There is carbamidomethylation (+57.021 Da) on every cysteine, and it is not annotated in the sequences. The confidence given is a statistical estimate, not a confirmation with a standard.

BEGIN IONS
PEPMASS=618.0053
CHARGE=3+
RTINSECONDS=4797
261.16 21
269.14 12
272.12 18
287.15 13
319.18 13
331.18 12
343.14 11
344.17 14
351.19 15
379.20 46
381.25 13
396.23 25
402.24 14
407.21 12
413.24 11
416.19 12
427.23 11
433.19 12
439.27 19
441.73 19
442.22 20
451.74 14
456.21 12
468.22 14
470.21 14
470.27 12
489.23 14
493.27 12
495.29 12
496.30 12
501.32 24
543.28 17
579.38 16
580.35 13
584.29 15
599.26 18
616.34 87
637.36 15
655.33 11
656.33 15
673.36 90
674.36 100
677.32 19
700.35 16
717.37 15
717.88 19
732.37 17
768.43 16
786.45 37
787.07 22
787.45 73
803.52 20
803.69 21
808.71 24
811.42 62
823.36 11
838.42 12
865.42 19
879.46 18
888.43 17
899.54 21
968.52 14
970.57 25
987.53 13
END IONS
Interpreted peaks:
| m/z | ion |
|---|---|
| 402.24 | y4 |
| 501.32 | y5 +V |
| 616.34 | y6 +D |
| 673.36 | y7 +G |
| 786.45 | y8 +I |
| 899.54 | y9 +L |
| 970.57 | y10 +A |
| 416.19 | b4 |
| 584.29 | b6 +AP |
| 811.42 | b8 +NL |
| 656.33 | y7-NH3 |
| 768.43 | y8-H2O |
| 470.21 | b5-NH3 |
| 865.42 | b9-NH3 |
| 272.12 | int. GDV |
| 396.23 | int. QVAP |
| 580.35 | int. PNLAAL |
Proposed peptide: MGQVAPNLAALIGDVVGAR
Est. probability: 0.99
Formula: C80H138N24O24S; Monoisotopic mass: 1851.0037 Da; Error: -5.2 ppm; Explained intensity: 36%; Bond coverage: 10 of 18; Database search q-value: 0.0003

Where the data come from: The digestion used trypsin. Mass spectrometer used: timsTOF Pro.